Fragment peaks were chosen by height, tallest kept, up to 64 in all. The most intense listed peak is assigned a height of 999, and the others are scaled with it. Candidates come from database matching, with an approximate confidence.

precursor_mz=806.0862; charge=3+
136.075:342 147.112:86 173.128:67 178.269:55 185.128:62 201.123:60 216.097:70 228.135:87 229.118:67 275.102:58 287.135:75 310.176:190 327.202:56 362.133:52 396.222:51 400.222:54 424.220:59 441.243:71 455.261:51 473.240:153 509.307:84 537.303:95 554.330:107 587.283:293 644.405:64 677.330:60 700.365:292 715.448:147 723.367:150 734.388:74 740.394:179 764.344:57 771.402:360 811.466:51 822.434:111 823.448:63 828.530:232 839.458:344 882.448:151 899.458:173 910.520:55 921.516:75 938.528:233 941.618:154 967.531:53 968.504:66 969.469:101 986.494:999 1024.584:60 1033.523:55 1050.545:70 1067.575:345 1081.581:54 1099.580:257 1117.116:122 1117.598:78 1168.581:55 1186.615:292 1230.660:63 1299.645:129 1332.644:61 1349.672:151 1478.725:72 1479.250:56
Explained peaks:
| m/z | ion |
|---|---|
| 147.112 | y(1) +K |
| 310.176 | y(2) +Y |
| 473.240 | y(3) +Y |
| 587.283 | y(4) +N |
| 700.365 | y(5) +L |
| 771.402 | y(6) +A |
| 899.458 | y(7) +Q |
| 986.494 | y(8) +S |
| 1099.580 | y(9) +I |
| 1186.615 | y(10) +S |
| 1349.672 | y(11) +Y |
| 1478.725 | y(12) +E |
| 327.202 | b(4) |
| 441.243 | b(5) +N |
| 554.330 | b(6) +I |
| 740.394 | b(8) +GE |
| 839.458 | b(9) +V |
| 938.528 | b(10) +V |
| 1067.575 | b(11) +E |
| 969.469 | y(8)-NH3 |
| 1081.581 | y(9)-H2O |
| 1332.644 | y(11)-NH3 |
| 424.220 | b(5)-NH3 |
| 537.303 | b(6)-NH3 |
| 723.367 | b(8)-NH3 |
| 822.434 | b(9)-NH3 |
| 921.516 | b(10)-NH3 |
| 1050.545 | b(11)-NH3 |
| 1299.645 | b(13)-H2O |
| 811.466 | a(9) |
| 173.128 | internal SI-CO |
| 185.128 | internal AL |
| 201.123 | internal SI |
| 216.097 | internal SQ |
| 228.135 | internal LN |
| 229.118 | internal EV |
| 287.135 | internal SQA |
| 136.075 | imm. Y |
Leading candidate: VGGLNIGEVVEYSISQALNYYK [99%]
Monoisotopic mass: 2415.2322 Da | Mass error: +1.9 ppm | Matched intensity: 76% | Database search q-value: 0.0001 | Protein match: UvrABC system protein A (uvrA, P63382) | Species: Staphylococcus aureus | Neutral mass: 2415.237 Da | Order taken from the database: V1-L4, G7-E8

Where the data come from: Sample origin: Staphylococcus aureus. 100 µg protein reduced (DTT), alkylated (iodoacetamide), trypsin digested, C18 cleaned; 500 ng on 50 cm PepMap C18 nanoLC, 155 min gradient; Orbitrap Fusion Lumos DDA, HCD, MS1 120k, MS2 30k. Enzymatic digestion was performed using trypsin. The spectra were recorded on Orbitrap Fusion Lumos.